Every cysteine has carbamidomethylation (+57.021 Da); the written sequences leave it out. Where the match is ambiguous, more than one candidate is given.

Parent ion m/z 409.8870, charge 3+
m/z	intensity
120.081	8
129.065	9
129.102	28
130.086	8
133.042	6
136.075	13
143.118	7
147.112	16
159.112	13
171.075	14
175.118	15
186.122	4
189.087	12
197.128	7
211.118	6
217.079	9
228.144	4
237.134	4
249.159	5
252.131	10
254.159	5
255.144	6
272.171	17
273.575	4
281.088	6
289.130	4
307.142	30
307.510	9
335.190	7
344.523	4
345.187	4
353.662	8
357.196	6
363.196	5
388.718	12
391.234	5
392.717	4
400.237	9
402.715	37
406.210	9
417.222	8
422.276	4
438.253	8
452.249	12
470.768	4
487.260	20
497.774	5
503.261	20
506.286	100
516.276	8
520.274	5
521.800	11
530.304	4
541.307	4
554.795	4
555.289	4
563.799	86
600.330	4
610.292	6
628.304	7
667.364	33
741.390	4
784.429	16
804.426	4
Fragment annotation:
y1 +R	175.118
y2 +P	272.171
y4 +SQ	487.260
y7 +PSL	784.429
y7²⁺	392.717
y8²⁺ +R	470.768
y9²⁺ +A	506.286
y10²⁺ +D	563.799
b2 +TD	217.079
b6	628.304
b7 +L	741.390
y2-H2O	254.159
y2-NH3	255.144
y6-H2O²⁺	335.190
y9-NH3²⁺	497.774
y10-H2O²⁺	554.795
y10-NH3²⁺	555.289
b6-H2O	610.292
a2	189.087
int AR	228.144
Candidates, best first:
1. TDARPSLSQPR | 0.99
PTMs: none; Monoisotopic mass: 1226.6367 Da; Share of listed intensity explained: 44%; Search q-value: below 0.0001; From protein: Kinetochore protein ndc-80 (ndc-80, Q17635); Residues: 39-49; Organism: Caenorhabditis elegans; Precursor neutral mass: 1226.639 Da; Residues the ladder does not order: P5-S6, S8-Q9

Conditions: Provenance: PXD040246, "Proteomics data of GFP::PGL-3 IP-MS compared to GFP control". Sample from Caenorhabditis elegans. Experimental condition: material: embryos; treatment: heat stress (26 °C); extract: GFP-Trap immunoprecipitation. The protease used was trypsin. Setup: Orbitrap Exploris 480, HCD.